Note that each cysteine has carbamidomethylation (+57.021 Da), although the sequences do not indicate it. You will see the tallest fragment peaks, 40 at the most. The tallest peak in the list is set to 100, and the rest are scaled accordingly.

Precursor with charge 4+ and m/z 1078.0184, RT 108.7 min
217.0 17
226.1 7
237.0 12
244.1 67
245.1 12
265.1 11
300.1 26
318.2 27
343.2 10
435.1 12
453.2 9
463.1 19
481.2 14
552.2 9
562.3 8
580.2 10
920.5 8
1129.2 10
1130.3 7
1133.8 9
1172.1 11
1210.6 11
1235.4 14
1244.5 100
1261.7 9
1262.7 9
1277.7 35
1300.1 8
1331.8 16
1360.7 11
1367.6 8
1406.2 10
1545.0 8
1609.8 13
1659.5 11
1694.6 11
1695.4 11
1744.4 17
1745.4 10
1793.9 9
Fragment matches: 244.1 y2, 343.2 y3, 920.5 y8, 1261.7 y11, 1360.7 y12, 1210.6 y32(3+), 217.0 b2, 318.2 b3, 481.2 b4, 580.2 b5, 226.1 y2-H2O, 300.1 b3-H2O, 463.1 b4-H2O, 562.3 b5-H2O, 453.2 a4, 552.2 a5, 1133.8 y30(3+) or b20-H2O(2+), 1262.7 y11+i
Candidate: TDTYVTDNGDGTYRVQYTAYEEGVHLVEVLYDEVAVPK (strong)
Modified residues: none; Error: +1.4 ppm; Explained intensity: 44%; Bonds covered: 10 of 37; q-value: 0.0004

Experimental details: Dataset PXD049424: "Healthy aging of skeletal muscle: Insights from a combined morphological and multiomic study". Organism: Homo sapiens. Conditions of this sample: material: skeletal muscle biopsy; clinical group: healthy (no neuromuscular disorder); extract: whole tissue protein lysate, tryptic digest. The protease used was trypsin. Spectra were recorded on Orbitrap Fusion Lumos using HCD fragmentation. The fragment scans are low resolution (about ±0.5 m/z).